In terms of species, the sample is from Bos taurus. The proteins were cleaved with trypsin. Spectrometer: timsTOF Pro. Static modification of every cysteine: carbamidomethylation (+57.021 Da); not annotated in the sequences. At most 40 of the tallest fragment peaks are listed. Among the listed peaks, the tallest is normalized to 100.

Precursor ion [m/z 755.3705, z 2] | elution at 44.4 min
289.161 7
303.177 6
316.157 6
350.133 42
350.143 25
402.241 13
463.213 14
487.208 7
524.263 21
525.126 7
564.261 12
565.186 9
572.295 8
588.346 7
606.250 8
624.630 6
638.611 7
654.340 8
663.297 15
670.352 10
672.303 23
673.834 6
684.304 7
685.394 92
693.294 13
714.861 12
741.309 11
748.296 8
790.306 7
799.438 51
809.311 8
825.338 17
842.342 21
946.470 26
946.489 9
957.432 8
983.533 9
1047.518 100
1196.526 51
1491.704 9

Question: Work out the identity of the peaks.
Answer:
y2 +QR 303.177
y3 +V 402.241
y5 +SV 588.346
y6 +P 685.394
y7 +N 799.438
y8 +M(ox) 946.470
y9 +T 1047.518
y9(2+) 524.263
y11(2+) +FI 654.340
b3 +SDF 350.133
b4 +I 463.213
b5 +T 564.261
b7 +M(ox)N 825.338
y10-17(2+) 572.295
b6-18 693.294

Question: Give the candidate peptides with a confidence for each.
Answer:
1) SDFITM(ox)NPSVVQR [secure, 99%]